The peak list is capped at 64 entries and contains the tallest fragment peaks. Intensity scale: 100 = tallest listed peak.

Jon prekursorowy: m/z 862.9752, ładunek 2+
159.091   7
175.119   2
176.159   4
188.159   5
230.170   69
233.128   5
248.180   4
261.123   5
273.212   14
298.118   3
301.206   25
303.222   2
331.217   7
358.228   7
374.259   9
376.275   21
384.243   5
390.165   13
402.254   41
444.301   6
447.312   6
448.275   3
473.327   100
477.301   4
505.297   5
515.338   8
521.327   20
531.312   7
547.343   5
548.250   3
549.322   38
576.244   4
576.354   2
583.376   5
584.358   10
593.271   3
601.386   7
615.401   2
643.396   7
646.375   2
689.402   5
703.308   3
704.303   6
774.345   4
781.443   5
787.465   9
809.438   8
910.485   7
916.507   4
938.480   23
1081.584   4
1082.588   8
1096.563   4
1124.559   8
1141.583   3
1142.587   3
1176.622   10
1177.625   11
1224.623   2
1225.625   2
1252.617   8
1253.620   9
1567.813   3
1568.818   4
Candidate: (+229.16)-ATFPYEWQPK(+229.16) [99%]
Calculated mass: 1723.9339 Da; Share of listed intensity explained: 81%; Source protein: Neutral ceramidase (CDase, Q9VA70); Location: 441-450; Protein's organism: Drosophila melanogaster; Residues whose order the peaks leave open: none
Identified fragments:
159.091   7 [imm(W)]
175.119   2 [?]
176.159   4 [?]
188.159   5 [?]
230.170   69 [tag ion]
233.128   5 [int PY-CO]
248.180   4 [?]
261.123   5 [int PY]
273.212   14 [a1]
298.118   3 [?]
301.206   25 [b1]
303.222   2 [?]
331.217   7 [?]
358.228   7 [?]
374.259   9 [a2]
376.275   21 [y1]
384.243   5 [b2-H2O]
390.165   13 [int PYE]
402.254   41 [b2]
444.301   6 [?]
447.312   6 [?]
448.275   3 [?]
473.327   100 [y2]
477.301   4 [?]
505.297   5 [?]
515.338   8 [?]
521.327   20 [a3]
531.312   7 [b3-H2O]
547.343   5 [?]
548.250   3 [?]
549.322   38 [b3]
576.244   4 [int PYEW]
576.354   2 [?]
583.376   5 [y3-H2O]
584.358   10 [y3-NH3]
593.271   3 [?]
601.386   7 [y3]
615.401   2 [?]
643.396   7 [?]
646.375   2 [b4]
689.402   5 [?]
703.308   3 [?]
704.303   6 [int PYEWQ]
774.345   4 [?]
781.443   5 [a5]
787.465   9 [y4]
809.438   8 [b5]
910.485   7 [a6]
916.507   4 [y5]
938.480   23 [b6]
1081.584   4 [?]
1082.588   8 [?]
1096.563   4 [a7]
1124.559   8 [b7]
1141.583   3 [?]
1142.587   3 [?]
1176.622   10 [y7]
1177.625   11 [y7 iso1]
1224.623   2 [a8]
1225.625   2 [a8 iso1]
1252.617   8 [b8]
1253.620   9 [b8 iso1]
1567.813   3 [?]
1568.818   4 [?]

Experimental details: Species of origin: Drosophila melanogaster. Sample details: run type: fraction series; strain: w1118; material: thorax (skeletal muscle), male; mixed conditions: age 1 week and 8 weeks; fraction: 1. The peptides come from proteins digested with trypsin. Data were collected with HCD fragmentation on Orbitrap Fusion.